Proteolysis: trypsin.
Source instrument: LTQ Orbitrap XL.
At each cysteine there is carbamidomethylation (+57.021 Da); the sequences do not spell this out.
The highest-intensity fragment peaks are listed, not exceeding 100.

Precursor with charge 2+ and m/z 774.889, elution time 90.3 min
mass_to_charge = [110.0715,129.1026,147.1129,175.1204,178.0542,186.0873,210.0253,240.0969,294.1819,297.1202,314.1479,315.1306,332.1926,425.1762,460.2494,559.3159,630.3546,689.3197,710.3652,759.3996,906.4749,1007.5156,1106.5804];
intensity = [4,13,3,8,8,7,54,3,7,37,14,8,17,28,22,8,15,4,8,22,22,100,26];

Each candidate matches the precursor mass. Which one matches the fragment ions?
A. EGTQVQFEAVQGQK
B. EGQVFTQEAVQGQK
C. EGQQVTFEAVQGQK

Final answer: C, EGQQVTFEAVQGQK.

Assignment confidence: high, 99%
Assigned peaks: 129.1026 y(1)-H2O | 147.1129 y(1) | 186.0873 internal GQ | 297.1202 b(3)-H2O | 314.1479 internal GQQ | 315.1306 b(3) | 332.1926 y(3) | 425.1762 b(4)-H2O | 460.2494 y(4) | 559.3159 y(5) | 630.3546 y(6) | 710.3652 y(13)^2+ | 759.3996 y(7) | 906.4749 y(8) | 1007.5156 y(9) | 1106.5804 y(10)